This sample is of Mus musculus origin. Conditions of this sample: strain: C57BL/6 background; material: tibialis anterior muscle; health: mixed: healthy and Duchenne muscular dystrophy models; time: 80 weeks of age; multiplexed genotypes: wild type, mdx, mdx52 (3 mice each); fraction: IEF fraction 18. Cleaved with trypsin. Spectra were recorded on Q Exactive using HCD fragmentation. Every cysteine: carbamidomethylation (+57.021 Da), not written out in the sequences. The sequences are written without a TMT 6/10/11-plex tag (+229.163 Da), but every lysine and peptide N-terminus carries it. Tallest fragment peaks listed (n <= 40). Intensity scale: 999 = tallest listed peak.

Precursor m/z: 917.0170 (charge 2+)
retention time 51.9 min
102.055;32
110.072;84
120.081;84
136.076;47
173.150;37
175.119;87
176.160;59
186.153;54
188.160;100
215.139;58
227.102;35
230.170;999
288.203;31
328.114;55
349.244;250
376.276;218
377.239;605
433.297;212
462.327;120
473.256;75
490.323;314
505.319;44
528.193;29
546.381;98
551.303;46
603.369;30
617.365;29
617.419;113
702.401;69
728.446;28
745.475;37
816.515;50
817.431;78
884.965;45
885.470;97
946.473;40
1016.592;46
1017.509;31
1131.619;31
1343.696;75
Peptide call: FLPDDEAAQALGK
Certainty: secure
Other possibilities: none
Mods: only the fixed ones | Mass error: +5.9 ppm | Bond coverage: 11 of 12 | Species: Mus musculus
Peaks accounted for: 102.055 imm(E), 120.081 imm(F), 230.170 cleaved tag, 328.114 int PDD, 349.244 a1, 376.276 y1, 377.239 b1, 433.297 y2, 462.327 a2, 490.323 b2, 528.193 int PDDEA, 546.381 y3, 617.419 y4, 702.401 b4, 728.446 y5-NH3, 745.475 y5, 816.515 y6, 817.431 b5, 946.473 b6, 1016.592 y8, 1017.509 b7, 1131.619 y9, 1343.696 y11